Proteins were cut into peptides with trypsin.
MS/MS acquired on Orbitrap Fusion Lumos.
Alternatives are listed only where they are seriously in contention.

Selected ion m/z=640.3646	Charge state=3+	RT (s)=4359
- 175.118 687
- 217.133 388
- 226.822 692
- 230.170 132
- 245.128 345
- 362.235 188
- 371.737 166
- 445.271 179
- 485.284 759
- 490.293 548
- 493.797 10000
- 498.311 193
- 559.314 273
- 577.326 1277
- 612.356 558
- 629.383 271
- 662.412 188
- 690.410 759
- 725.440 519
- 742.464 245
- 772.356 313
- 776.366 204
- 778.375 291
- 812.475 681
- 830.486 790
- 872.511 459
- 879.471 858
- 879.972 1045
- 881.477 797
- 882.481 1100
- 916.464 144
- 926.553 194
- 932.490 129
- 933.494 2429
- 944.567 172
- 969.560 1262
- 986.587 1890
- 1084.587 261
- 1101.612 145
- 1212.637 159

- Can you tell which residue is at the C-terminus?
  Arginine (R).

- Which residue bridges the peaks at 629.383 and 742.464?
  Gap of 113.081 observed, consistent with residue mass 113.084 for leucine or isoleucine (L/I).

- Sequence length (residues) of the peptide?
  14 residues.

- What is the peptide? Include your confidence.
  (tmtpro)-GQSLQDPFLNALRR
Confidence: 99%

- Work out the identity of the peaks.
  y8++: 493.797
b6+: 933.494
y8+: 986.587
b3+: 577.326
y8-NH3+: 969.560
y8-NH3++: 485.284
b4+: 690.410
y1+: 175.118
y5-NH3+: 612.356
b2+: 490.293
y6-NH3+: 725.440
y7-NH3+: 872.511
PF-CO internal: 217.133
PF internal: 245.128
b3-H2O+: 559.314
y5+: 629.383
y9-NH3+: 1084.587
y6+: 742.464
y4-NH3+: 498.311
b1+: 362.235
a4+: 662.412
y7++: 445.271
y6++: 371.737
y10-NH3+: 1212.637
y9+: 1101.612
b6-NH3+: 916.464

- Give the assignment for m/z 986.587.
  At m/z 986.587: y8+, corresponding to the last 8 residues (PFLNALRR), charge 1+.

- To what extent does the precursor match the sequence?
  Using the theoretical m/z of 640.3643, one obtains an error of +0.5 ppm.

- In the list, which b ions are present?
  b1, b2, b3, b4 and b6.